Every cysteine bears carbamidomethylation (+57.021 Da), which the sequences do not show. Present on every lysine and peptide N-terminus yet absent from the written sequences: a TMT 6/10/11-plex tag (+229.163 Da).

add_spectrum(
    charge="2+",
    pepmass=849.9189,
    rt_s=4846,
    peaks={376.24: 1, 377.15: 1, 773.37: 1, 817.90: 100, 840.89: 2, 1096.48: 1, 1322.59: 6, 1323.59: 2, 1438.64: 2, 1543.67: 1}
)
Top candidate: M[Oxidation]PECYFYSK
Estimated probability: 0.90
Next best: none in contention
PTMs: oxidation on M1 | Elemental formula: C72[13C]8H117N13[15N]2O21S2 | Monoisotopic mass: 1697.8199 Da | Explained intensity: 11% | Cleavages seen: 4 of 8 | Observed mass: 1697.823 Da | Order not fixed by the main ion series: P2-E3, C4-Y5, F6-S8
Identified fragments: {"y1": 376.24, "b1": 377.15, "y4": 773.37, "precursor-H2O 2+": 840.89, "y6": 1096.48, "y8": 1322.59}

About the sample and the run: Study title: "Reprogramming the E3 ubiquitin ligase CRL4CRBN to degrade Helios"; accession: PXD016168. Species: Homo sapiens. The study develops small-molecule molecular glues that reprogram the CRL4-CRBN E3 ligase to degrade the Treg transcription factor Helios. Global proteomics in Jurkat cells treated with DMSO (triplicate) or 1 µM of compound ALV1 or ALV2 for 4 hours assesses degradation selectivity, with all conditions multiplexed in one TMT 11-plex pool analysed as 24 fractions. Experimental condition: run type: fraction series; strain: Jurkat; material: cells; health: T-cell acute lymphoblastic leukemia cell line; time: 4 hours; tmt channels: vehicle (DMSO) x3, ALV1 1 µM, ALV2 1 µM; fraction: 2. The protease used was trypsin. Fragment spectra were generated by CID and measured on Orbitrap Fusion Lumos. Low-resolution MS/MS; allow 0.5 m/z on fragment masses.